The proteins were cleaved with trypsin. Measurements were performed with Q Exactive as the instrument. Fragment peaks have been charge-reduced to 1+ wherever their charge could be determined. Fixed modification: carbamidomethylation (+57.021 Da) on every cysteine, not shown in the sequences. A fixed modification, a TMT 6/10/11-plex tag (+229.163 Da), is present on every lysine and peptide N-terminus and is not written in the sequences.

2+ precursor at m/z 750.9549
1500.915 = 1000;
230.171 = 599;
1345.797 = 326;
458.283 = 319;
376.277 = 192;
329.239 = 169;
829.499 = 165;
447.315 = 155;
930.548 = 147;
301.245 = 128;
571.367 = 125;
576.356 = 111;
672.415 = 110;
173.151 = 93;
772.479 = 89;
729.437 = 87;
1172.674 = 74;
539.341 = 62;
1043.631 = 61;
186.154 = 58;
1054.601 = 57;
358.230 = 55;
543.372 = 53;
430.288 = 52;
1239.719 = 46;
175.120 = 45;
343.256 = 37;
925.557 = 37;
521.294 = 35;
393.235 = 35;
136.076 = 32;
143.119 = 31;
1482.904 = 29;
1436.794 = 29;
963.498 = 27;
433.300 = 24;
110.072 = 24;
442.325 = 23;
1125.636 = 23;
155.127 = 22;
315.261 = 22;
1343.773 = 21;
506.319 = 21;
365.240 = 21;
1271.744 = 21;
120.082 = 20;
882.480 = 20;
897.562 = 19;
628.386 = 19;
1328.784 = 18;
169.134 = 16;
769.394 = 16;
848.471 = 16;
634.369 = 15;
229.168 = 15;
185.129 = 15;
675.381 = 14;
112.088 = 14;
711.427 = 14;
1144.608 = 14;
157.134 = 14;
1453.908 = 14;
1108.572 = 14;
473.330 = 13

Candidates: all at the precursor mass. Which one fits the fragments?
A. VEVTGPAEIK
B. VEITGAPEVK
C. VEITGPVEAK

C, that is, VEITGPVEAK. Count the b and y ions that match: 6 for A, 12 for B and 16 for C.

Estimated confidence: 99%
Ions assigned:
376.277 y1 +K
447.315 y2 +A
576.356 y3 +E
772.479 y5 +PV
829.499 y6 +G
930.548 y7 +T
1043.631 y8 +I
1172.674 y9 +E
329.239 b1 +V
458.283 b2 +E
571.367 b3 +I
672.415 b4 +T
729.437 b5 +G
925.557 b7 +PV
1054.601 b8 +E
1125.636 b9 +A
711.427 b5-H2O
301.245 a1
430.288 a2
543.372 a3
897.562 a7
1500.915 precursor
230.171 whole tag